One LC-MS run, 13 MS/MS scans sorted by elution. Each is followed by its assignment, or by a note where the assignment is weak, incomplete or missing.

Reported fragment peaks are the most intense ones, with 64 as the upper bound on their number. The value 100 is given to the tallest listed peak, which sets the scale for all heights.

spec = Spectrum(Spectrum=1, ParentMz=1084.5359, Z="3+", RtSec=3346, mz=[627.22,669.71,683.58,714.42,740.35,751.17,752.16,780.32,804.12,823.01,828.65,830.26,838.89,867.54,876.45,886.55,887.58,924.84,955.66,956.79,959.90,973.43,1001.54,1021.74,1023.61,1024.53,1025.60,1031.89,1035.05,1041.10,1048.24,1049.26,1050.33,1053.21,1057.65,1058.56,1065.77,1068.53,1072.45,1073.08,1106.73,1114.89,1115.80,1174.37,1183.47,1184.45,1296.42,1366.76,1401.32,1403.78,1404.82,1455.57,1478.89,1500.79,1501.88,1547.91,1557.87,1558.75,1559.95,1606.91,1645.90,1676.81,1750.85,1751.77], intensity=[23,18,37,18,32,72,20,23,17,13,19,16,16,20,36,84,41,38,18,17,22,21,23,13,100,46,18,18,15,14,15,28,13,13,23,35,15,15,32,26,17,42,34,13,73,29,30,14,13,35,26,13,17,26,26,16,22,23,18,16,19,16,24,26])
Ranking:
* RGEIEELQ[Deamidated]HC[Carbamidomethyl]LLQSGPPPADHPEAAETLR: 0.60
* RGEIEELQHC[Carbamidomethyl]LLQ[Deamidated]SGPPPADHPEAAETLR: 0.25
Too few site-determining ions to place the modification firmly.
Annotation (first sequence): 714.42: b_6+; 740.35: b_12++; 751.17: y_14++; 823.01: y_16++; 867.54: b_15-H2O++; 876.45: b_15++; 886.55: y_8+; 887.58: y_8+ M+1; 924.84: b_16++; 973.43: b_17++; 1023.61: y_9+; 1024.53: y_9+ M+1; 1057.65: b_19++; 1114.89: b_20++; 1183.47: b_21++; 1296.42: b_23++; 1366.76: b_11+; 1403.78: y_13+; 1404.82: y_13+ M+1; 1455.57: y_26++; 1500.79: y_14+; 1501.88: y_14+ M+1; 1557.87: y_15+; 1558.75: y_15+ M+1

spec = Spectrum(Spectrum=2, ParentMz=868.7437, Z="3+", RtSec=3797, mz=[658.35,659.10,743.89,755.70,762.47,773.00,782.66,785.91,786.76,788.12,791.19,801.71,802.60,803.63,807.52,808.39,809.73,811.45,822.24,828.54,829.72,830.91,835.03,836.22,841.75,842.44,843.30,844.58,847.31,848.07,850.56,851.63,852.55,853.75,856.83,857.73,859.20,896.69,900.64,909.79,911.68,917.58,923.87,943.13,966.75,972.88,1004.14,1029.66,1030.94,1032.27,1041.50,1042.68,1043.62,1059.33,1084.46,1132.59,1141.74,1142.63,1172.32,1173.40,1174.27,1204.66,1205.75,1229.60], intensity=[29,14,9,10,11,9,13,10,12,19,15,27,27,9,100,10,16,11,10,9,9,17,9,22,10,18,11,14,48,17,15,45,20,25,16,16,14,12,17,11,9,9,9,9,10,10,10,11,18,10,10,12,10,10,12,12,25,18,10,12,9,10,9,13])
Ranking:
* IAHDIFDHIYSM[Oxidation]DEN[Deamidated]LEFHIK: 0.25
* IAHDIFDHIYSM[Oxidation]DENLEFHIK isolated at M+1: 0.10
The 1 Da shift has two readings: isotope or deamidation.
Annotation (first sequence): 788.12: b_13++; 807.52: y_19+++; 828.54: y_13++; 1030.94: b_17++; 1084.46: y_17++; 1229.60: b_20++

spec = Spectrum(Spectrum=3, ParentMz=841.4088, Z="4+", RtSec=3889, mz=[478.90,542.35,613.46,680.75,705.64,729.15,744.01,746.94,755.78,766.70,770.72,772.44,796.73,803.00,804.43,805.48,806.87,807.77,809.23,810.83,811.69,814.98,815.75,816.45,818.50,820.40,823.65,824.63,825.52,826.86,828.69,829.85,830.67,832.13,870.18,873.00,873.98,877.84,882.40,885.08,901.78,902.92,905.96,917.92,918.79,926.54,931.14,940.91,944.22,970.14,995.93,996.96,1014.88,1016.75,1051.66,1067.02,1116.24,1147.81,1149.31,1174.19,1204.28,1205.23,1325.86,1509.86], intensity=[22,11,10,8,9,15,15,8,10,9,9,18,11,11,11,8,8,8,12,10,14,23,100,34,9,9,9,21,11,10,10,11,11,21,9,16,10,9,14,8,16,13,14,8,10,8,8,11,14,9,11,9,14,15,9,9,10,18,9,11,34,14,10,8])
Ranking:
* VQALN[Deamidated]DVGFAPEPAAVMGHSGEDLPM[Oxidation]VAPGNVR: 0.30
* VQ[Deamidated]ALNDVGFAPEPAAVMGHSGEDLPM[Oxidation]VAPGNVR: 0.15
Too few site-determining ions to place the modification firmly.
Annotation (first sequence): 478.90: y_9++; 542.35: y_5+; 613.46: y_6+; 826.86: y_16++; 885.08: b_18++; 1147.81: b_23++; 1174.19: y_23++; 1204.28: b_24++

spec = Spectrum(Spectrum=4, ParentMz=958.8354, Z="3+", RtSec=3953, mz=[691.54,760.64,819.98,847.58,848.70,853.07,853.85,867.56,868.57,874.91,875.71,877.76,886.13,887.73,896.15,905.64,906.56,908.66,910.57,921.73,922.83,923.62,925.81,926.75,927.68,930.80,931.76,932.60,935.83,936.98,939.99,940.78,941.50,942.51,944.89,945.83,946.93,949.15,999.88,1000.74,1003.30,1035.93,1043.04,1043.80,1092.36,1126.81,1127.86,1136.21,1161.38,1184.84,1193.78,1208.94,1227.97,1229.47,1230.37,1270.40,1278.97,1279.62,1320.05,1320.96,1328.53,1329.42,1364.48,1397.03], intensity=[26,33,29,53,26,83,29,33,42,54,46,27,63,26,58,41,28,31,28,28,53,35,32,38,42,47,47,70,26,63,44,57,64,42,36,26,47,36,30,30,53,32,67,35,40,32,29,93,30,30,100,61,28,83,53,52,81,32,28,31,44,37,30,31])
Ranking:
* SMVVADSVSHITQHLQHQ[Deamidated]ALSSISVAK: 0.45
* SMVVADSVSHITQHLQ[Deamidated]HQALSSISVAK: 0.20
* SMVVADSVSHITQHLQHQALSSISVAK isolated at M+1: 0.20
* SMVVADSVSHITQ[Deamidated]HLQHQALSSISVAK: 0.10
Annotation (first sequence): 691.54: y_7+; 760.64: y_14++; 867.56: b_16++; 874.91: y_16++; 910.57: b_26+++; 935.83: b_17++; 999.88: y_18++; 1035.93: b_19++; 1136.21: b_21++; 1279.62: b_24++ or y_24++

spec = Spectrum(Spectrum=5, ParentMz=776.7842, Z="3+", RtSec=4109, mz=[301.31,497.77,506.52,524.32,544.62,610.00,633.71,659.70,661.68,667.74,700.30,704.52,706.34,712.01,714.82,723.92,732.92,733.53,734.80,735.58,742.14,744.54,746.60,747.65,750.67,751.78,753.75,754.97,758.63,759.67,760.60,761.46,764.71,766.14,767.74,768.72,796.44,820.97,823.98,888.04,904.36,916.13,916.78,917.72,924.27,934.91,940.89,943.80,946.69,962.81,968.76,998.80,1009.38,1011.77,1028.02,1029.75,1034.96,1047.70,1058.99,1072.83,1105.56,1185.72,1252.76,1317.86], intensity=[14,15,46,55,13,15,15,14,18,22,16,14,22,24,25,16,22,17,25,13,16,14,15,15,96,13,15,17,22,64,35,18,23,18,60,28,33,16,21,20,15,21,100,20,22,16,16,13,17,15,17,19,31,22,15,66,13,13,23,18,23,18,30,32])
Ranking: no reliable match

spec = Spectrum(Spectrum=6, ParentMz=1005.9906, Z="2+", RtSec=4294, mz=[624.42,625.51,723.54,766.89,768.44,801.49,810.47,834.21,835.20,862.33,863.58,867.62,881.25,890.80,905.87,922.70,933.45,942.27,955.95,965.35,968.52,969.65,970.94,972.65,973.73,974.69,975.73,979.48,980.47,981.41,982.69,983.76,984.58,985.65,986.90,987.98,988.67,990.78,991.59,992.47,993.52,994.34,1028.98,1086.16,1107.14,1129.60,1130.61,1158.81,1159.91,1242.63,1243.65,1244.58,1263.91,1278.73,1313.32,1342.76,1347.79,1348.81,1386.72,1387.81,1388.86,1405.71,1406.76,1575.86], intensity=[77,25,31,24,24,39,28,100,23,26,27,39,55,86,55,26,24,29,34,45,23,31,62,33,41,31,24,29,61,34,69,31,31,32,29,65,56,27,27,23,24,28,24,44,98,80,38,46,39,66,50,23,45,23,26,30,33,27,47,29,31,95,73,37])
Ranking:
* VMGFGLYLM[Oxidation]DGSVSNIYK isolated at M+1: 0.99
Modified residues: oxidation on M9 | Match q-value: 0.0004
Annotation: 624.42: y_5+; 625.51: y_5+ M+1; 723.54: y_6+; 768.44: b_7+; 810.47: y_7+; 862.33: y_15++; 863.58: b_8-H2O+; 867.62: y_8+; 890.80: y_16++; 955.95: y_17++; 982.69: y_9+; 983.76: y_9+ M+1; 1129.60: y_10+; 1130.61: y_10+ M+1; 1242.63: y_11+; 1243.65: y_11+ M+1; 1386.72: b_13+; 1387.81: b_13+ M+1; 1405.71: y_12+; 1406.76: y_12+ M+1; 1575.86: y_14+

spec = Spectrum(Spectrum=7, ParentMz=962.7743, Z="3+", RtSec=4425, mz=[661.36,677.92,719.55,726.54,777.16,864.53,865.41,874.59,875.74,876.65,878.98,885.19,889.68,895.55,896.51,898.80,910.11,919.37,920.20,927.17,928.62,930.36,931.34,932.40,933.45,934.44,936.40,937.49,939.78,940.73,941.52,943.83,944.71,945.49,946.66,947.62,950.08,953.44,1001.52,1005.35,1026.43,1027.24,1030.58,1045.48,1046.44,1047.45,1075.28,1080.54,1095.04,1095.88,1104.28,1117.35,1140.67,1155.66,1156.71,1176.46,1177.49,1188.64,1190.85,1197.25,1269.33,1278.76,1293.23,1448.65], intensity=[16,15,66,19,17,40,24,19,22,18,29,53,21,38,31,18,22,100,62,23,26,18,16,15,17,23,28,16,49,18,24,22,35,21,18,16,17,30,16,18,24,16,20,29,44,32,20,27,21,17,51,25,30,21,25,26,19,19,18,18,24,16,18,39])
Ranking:
* ETVYWFQYESDPSLNSNVYDVAMK isolated at M+1: 0.90
Modified residues: none | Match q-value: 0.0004
Annotation: 661.36: b_5-H2O+; 719.55: y_13++; 726.54: y_6+; 777.16: y_14++; 864.53: b_14-H2O++; 885.19: y_16++; 930.36: b_15++; 936.40: b_7-H2O+; 937.49: b_7-H2O+ M+1; 939.78: y_8+; 940.73: y_8+ M+1; 1026.43: y_9+; 1027.24: y_9+ M+1; 1030.58: y_18++; 1080.54: b_18++; 1104.28: y_19++; 1117.35: b_8+; 1140.67: y_10+; 1197.25: y_20++; 1269.33: b_21++; 1278.76: y_21++; 1448.65: b_11+

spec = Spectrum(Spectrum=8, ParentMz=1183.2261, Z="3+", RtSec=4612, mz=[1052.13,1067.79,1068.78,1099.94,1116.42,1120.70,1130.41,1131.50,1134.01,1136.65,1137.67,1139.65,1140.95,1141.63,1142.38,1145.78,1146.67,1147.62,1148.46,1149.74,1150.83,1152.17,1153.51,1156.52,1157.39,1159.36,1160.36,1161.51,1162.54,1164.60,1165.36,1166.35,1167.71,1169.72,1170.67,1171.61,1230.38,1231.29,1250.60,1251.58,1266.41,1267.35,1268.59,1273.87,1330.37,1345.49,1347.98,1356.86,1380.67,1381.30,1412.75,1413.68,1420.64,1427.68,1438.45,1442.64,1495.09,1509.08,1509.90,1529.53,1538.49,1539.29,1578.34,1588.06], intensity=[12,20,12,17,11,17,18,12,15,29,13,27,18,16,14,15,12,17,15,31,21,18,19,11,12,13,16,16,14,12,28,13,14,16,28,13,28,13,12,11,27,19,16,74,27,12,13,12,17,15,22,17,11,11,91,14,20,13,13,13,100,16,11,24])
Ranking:
* ASFSHDFTYLVSGSEDKYVYIWSTYHDLSK isolated at M+2: 0.50
Annotation: 1067.79: y_17++ or b_19++; 1136.65: y_9+; 1137.67: y_9+ M+1; 1139.65: y_19++; 1169.72: b_10+; 1412.75: y_11+ or b_13+; 1509.08: y_25++

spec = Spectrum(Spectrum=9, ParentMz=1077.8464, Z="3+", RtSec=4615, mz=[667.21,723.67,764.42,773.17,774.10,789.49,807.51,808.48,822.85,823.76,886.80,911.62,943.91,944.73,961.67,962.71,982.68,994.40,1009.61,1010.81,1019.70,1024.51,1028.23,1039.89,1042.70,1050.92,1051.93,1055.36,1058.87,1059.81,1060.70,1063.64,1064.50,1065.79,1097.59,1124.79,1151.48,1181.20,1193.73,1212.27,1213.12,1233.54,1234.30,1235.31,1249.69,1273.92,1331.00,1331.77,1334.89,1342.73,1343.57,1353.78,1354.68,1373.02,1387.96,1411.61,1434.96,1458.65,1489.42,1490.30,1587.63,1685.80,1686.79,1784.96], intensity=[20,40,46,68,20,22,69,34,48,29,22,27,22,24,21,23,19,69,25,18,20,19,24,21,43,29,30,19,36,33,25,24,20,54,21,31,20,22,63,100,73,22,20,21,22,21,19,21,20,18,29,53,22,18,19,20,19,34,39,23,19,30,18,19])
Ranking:
* HN[Deamidated]GVDGLIPHQYIVVQDMDDAFSDSLSQK isolated at M+2: 0.90
Modified residues: deamidation on N2
Annotation: 667.21: b_12++; 723.67: b_13++; 764.42: y_7+; 773.17: b_14++; 789.49: b_8-H2O+; 807.51: b_8+; 808.48: b_8+ M+1; 822.85: b_15++ or b_22+++; 886.80: b_16++; 911.62: y_8+; 943.91: b_17++; 982.68: y_9+; 1009.61: b_18++; 1024.51: b_10-NH3+; 1097.59: y_10+; 1124.79: b_20++; 1212.27: y_21++; 1233.54: b_22++; 1334.89: b_24++; 1343.57: y_12+; 1353.78: y_24++; 1411.61: y_25++; 1434.96: b_26++; 1458.65: y_13+; 1489.42: y_27++; 1685.80: y_15+; 1686.79: y_15+ M+1; 1784.96: y_16+

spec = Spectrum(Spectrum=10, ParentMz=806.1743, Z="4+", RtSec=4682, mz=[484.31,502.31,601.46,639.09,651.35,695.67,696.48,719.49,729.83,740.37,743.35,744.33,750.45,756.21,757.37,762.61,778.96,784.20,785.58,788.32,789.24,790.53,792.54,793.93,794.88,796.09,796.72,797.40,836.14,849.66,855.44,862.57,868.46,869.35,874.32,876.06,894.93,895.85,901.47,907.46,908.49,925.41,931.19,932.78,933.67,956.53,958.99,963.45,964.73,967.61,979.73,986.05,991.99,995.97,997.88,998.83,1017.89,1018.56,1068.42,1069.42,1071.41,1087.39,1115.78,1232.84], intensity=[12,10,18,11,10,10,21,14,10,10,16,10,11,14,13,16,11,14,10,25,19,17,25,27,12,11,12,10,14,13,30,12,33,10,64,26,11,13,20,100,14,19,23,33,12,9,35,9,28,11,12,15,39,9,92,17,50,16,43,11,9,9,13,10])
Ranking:
* MVVTAVGVNSQTGIIFTLLGAGGEEEEKKDK isolated at M+1: 0.45
* MVVTAVGVN[Deamidated]SQTGIIFTLLGAGGEEEEKKDK: 0.25
* MVVTAVGVNSQ[Deamidated]TGIIFTLLGAGGEEEEKKDK: 0.05
Annotation (first sequence): 484.31: b_5-H2O+; 502.31: b_5+; 601.46: b_6+; 874.32: y_25+++; 876.06: y_16++; 907.46: y_26+++ or b_18-H2O++; 932.78: y_17++; 997.88: y_29+++; 1017.89: y_19++; 1068.42: y_20++; 1232.84: y_23++

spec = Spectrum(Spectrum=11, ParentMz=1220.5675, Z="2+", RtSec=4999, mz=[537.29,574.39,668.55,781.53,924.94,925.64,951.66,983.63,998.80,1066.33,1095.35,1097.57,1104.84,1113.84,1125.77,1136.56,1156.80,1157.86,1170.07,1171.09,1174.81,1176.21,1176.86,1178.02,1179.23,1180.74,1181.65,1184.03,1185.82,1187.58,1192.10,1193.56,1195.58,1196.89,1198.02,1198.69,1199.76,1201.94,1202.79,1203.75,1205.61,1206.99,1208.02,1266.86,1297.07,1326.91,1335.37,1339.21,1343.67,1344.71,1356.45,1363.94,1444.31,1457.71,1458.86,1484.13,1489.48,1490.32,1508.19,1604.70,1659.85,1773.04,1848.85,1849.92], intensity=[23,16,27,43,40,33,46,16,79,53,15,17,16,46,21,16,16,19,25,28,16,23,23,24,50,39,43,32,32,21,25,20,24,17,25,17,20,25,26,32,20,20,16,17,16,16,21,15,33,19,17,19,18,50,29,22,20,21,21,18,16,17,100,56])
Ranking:
* TITEFPFFNYNN[Deamidated]GILMTTC[Carbamidomethyl]R: 0.99
Modified residues: deamidation on N12 and carbamidomethylation on C19 | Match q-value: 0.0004
Annotation: 537.29: y_4+; 574.39: b_5-H2O+; 668.55: y_5+; 781.53: y_6+; 924.94: y_15++; 951.66: y_8+; 983.63: b_8+; 998.80: y_16++; 1066.33: y_9+; 1097.57: b_9+; 1113.84: y_18++; 1170.07: y_19++; 1180.74: y_10+; 1343.67: y_11+; 1344.71: y_11+ M+1; 1457.71: y_12+; 1458.86: y_12+ M+1; 1604.70: y_13+; 1659.85: b_14+; 1773.04: b_15+; 1848.85: y_15+; 1849.92: y_15+ M+1

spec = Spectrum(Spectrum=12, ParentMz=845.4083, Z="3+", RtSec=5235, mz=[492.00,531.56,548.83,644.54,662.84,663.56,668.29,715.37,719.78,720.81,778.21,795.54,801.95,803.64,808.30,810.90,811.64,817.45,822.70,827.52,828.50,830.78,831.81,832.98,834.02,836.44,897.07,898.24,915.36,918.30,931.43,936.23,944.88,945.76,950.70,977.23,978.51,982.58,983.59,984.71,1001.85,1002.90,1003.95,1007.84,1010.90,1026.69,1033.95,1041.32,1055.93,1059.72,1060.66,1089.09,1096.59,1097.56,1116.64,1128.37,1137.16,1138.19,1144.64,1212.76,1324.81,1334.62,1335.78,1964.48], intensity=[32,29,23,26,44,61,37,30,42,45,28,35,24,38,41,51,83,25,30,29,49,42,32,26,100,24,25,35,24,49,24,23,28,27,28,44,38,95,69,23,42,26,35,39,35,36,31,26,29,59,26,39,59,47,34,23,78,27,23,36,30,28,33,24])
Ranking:
* TQ[Deamidated]AVEYFGEWILNPSNYAFQR: 0.35
* TQAVEYFGEWILNPSNYAFQR isolated at M+1: 0.15
* TQAVEYFGEWILN[Deamidated]PSNYAFQR: 0.05
Annotation (first sequence): 492.00: y_8++; 548.83: y_9++; 663.56: b_11++; 719.78: b_12++; 982.58: y_8+; 983.59: y_8+ M+1; 1007.84: b_17++; 1026.69: b_9+; 1096.59: y_9+; 1097.56: y_9+ M+1; 1116.64: b_19++; 1212.76: b_10+

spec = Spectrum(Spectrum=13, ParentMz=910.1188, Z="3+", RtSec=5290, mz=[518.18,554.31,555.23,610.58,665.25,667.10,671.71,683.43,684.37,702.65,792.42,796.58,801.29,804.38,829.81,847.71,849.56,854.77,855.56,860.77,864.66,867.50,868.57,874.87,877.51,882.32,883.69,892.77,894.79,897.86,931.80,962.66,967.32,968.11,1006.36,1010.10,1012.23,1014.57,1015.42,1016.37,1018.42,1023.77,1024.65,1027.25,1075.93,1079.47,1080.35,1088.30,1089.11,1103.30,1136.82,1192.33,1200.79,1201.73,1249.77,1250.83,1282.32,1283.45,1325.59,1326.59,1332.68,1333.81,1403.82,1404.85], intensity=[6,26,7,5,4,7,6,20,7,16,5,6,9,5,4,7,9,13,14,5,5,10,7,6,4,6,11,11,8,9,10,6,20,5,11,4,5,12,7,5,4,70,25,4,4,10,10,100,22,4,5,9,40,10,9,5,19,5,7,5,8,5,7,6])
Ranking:
* LDAAIENIEHLLASENQAIEPQYF: 0.90
Modified residues: none | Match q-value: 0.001
Annotation: 554.31: y_4+; 555.23: y_4+ M+1; 667.10: b_12++; 683.43: y_5+; 684.37: y_5+ M+1; 702.65: b_13++; 796.58: y_6+; 849.56: y_7-H2O+; 867.50: y_7+; 868.57: y_7+ M+1; 931.80: b_17++; 967.32: b_18++; 1014.57: b_19-H2O++; 1023.77: b_19++; 1088.30: b_20++; 1136.82: b_21++; 1200.79: b_22++; 1282.32: b_23++; 1325.59: y_11+; 1326.59: y_11+ M+1; 1332.68: b_12+; 1333.81: b_12+ M+1; 1403.82: b_13+; 1404.85: b_13+ M+1

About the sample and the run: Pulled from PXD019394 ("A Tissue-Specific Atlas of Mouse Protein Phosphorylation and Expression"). The analysed material came from Mus musculus. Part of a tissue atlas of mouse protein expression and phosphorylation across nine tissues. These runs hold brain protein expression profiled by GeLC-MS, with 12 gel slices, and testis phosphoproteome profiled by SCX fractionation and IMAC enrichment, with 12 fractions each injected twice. Experimental condition: run type: fraction series; material: brain; extract: whole proteome, in-gel tryptic digest; fraction: 4. Peptides were generated by digestion with trypsin. Mass spectrometer: LTQ Orbitrap. Fragmentation method: CID. Expect fragment mass errors of up to 0.5 m/z.